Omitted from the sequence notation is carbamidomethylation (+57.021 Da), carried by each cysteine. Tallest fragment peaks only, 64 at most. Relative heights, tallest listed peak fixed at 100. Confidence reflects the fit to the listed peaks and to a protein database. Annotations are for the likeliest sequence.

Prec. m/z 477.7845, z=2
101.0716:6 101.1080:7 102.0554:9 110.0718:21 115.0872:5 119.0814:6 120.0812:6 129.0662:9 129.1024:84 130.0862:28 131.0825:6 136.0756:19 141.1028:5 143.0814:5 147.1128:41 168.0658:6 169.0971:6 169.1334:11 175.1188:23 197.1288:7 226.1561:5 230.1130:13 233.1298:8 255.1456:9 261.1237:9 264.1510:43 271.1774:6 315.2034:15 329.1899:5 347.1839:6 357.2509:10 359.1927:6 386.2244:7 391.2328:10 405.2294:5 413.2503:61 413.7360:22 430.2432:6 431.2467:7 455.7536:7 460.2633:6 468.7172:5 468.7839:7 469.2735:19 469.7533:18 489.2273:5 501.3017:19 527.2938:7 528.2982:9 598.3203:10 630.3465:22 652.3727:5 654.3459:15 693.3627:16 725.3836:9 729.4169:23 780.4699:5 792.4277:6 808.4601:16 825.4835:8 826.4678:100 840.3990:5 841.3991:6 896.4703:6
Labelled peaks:
a1 101.1080
y1-H2O 129.1024
y1-NH3 130.0862
y1 147.1128
b2 226.1561
y3 357.2509
y8-NH3++ 405.2294
y8++ 413.7360
prec-H2O++ 468.7839
prec-NH3++ 469.2735
y5 501.3017
b6 598.3203
y6 630.3465
y7 729.4169
b8 808.4601
y8 826.4678
Leading candidate: KPVQ(+0.98)SGPLK, very high, 99%
Mods: deamidation on Q4; Calculated monoisotopic mass: 953.5546 Da; Explained intensity: 46%; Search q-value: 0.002; From protein: MICOS complex subunit Mic60 (Immt, Q8CAQ8); Position in protein: 102-110; Taxon: Mus musculus; Order taken from the database: S5-G6, P7-L8

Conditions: Species of origin: Mus musculus. Sample details: genotype: wild type; material: kidney; extract: integral membrane fraction (carbonate-extracted); time: adult. The sample was digested using trypsin.